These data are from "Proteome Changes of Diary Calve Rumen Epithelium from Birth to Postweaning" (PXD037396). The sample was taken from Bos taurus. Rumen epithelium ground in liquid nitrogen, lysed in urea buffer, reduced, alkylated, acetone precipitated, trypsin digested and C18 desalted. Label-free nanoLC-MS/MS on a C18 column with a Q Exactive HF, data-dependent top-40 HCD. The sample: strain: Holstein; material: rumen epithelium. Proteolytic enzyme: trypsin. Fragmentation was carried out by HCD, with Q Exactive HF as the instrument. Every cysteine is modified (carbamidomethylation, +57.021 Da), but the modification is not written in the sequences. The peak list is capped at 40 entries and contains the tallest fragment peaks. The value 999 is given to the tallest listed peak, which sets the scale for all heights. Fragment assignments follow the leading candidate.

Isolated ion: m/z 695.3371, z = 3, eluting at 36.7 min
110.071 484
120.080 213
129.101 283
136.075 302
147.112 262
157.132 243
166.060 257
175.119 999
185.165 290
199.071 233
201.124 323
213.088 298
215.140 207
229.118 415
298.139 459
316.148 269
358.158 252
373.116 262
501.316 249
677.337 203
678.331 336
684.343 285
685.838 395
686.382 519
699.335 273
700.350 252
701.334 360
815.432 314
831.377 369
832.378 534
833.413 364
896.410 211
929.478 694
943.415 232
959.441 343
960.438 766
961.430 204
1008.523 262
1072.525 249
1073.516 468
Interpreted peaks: 175.119 (y1+), 201.124 (a2+), 229.118 (b2+), 358.158 (b3+), 373.116 (PDC internal), 501.316 (y4+), 684.343 (b6+), 686.382 (y6+), 815.432 (y7+), 929.478 (y8+)
Assignment: VEEVNLPDCVNEGQVQVR (confidence 0.90)
PTMs: only the fixed ones | Formula: C86H142N26O32S | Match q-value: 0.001 | Species: Bos taurus | Measured neutral mass: 2082.989 Da